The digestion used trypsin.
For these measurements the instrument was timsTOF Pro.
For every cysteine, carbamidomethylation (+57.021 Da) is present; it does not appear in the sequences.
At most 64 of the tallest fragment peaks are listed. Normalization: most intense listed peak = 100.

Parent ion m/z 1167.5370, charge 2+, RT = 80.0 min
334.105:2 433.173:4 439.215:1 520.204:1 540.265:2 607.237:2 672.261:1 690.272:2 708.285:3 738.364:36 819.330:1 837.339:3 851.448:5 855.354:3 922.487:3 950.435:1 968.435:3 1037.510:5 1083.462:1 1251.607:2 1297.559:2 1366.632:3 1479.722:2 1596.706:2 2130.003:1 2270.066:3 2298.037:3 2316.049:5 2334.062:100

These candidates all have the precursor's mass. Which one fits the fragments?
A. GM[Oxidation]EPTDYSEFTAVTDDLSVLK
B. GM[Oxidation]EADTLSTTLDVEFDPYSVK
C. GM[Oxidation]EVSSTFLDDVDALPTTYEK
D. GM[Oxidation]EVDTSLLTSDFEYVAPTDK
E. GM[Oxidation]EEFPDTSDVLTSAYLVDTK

C. Number of matched b and y ions: 2 for A, 2 for B, 20 for C, 3 for D and 2 for E.

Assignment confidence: secure
Peak identities:
ion	m/z
precursor	2334.06
y6	738.36
y7	851.45
y9	1037.51
b4	433.17
b7	708.29
b9	968.44
y12	1366.63
b8	855.35
y8	922.49
b8-18	837.34
b15	1596.71
y4	540.27
b7-18	690.27
b12	1297.56
y13	1479.72
b3	334.11
b6	607.24
y11	1251.61
y3	439.22
b5	520.20
b10	1083.46
y19	2130.00